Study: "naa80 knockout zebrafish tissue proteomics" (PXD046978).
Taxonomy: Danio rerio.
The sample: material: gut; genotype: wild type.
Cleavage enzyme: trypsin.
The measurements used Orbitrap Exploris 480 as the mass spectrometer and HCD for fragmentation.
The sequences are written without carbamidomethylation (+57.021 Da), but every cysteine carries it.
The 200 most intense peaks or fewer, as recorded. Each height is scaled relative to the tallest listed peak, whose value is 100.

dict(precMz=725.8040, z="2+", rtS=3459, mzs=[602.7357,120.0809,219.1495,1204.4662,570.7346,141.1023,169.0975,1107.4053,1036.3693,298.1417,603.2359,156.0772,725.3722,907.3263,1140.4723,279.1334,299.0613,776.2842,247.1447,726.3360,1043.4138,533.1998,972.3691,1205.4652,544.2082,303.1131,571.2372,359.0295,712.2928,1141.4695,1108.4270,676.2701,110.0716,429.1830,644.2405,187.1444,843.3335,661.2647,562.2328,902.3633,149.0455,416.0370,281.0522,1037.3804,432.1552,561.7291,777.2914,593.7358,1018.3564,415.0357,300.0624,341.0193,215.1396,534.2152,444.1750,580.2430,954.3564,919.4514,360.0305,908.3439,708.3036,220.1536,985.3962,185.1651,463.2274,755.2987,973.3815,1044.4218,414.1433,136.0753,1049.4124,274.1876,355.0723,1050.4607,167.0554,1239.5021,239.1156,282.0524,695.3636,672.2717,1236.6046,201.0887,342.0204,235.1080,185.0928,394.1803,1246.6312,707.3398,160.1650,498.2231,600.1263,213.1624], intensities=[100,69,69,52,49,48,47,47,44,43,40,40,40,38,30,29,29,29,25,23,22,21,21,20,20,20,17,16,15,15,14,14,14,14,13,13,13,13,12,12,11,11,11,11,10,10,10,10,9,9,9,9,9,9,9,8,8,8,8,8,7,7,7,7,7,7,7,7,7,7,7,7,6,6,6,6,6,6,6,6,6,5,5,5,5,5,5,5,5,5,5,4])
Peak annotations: 156.08 y1, 303.11 y2, 432.16 y3, 533.20 y4, 661.26 y5, 776.28 y6, 907.33 y7, 1036.37 y8, 1107.41 y9, 1204.47 y10, 602.74 y10++, 676.27 y11++, 247.14 b2, 239.12 y2-CH4SO, 414.14 y3-H2O, 644.24 y5-NH3, 712.29 y6-CH4SO, 843.33 y7-CH4SO, 972.37 y8-CH4SO, 1018.36 y8-H2O, 1043.41 y9-CH4SO, 1140.47 y10-CH4SO, 570.73 y10-CH4SO++, 593.74 y10-H2O++, 219.15 a2, 141.10 internal-PA-CO, 169.10 internal-PA, 201.09 internal-AE, 298.14 internal-PAE, 429.18 internal-PAEM, 544.21 internal-PAEMD, 672.27 internal-PAEMDQ, 110.07 imm H, 120.08 imm F, 220.15 a2 M+1, 571.24 y10-CH4SO++ M+1, 603.24 y10++ M+1, 777.29 y6 M+1, 1037.38 y8 M+1, 1044.42 y9-CH4SO M+1, 1141.47 y10-CH4SO M+1, 1205.47 y10 M+1
Potential peptides: {"VFPAEMDQTEM[Oxidation]H": "very high"}
Formula: C61H91N15O22S2
Mass error: +2.1 ppm
Intensity explained: 70%
Bonds covered: 11 of 11
Protein: Calreticulin (calr3a, Q6PE26)
Termini: one end was not made by the enzyme